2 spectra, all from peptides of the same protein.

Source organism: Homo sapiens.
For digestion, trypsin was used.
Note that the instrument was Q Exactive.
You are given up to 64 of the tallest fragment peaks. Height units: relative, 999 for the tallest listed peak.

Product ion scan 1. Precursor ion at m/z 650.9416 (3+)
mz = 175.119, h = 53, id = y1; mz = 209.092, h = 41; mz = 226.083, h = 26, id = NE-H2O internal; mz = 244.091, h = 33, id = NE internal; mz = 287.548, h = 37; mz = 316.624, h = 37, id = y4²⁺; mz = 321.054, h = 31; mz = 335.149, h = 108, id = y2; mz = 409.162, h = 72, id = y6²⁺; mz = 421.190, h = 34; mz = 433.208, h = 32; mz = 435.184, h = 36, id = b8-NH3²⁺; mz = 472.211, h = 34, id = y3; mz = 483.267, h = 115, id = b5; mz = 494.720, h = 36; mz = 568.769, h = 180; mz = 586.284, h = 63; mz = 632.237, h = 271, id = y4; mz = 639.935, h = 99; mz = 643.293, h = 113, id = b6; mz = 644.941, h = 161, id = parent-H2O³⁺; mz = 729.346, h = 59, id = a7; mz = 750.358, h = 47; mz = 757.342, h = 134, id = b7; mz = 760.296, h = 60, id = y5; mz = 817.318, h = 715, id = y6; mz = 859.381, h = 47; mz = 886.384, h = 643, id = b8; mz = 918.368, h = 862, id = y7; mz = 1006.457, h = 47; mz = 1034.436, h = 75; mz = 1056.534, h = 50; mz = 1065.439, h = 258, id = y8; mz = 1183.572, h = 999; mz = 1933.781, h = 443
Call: ARGPTC[Carbamidomethyl]NEFTGQC[Carbamidomethyl]HC[Carbamidomethyl]R (very high)

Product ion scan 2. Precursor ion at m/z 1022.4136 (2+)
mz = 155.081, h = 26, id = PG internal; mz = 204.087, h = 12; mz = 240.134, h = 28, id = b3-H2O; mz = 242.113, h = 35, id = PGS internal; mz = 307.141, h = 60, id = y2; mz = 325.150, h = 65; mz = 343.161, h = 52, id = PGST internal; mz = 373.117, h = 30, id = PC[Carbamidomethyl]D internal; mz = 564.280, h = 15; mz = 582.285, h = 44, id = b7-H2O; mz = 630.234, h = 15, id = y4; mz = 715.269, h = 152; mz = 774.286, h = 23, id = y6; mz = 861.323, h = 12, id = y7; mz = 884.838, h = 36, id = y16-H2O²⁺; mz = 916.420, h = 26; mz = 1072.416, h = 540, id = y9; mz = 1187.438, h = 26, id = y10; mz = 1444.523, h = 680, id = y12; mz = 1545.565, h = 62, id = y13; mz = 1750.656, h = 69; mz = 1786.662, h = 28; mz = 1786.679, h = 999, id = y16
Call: GTVPGSTPC[Carbamidomethyl]DPNSGSC[Carbamidomethyl]YC[Carbamidomethyl]K (very high)

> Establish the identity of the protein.
Laminin subunit beta-2 (LAMB2, P55268).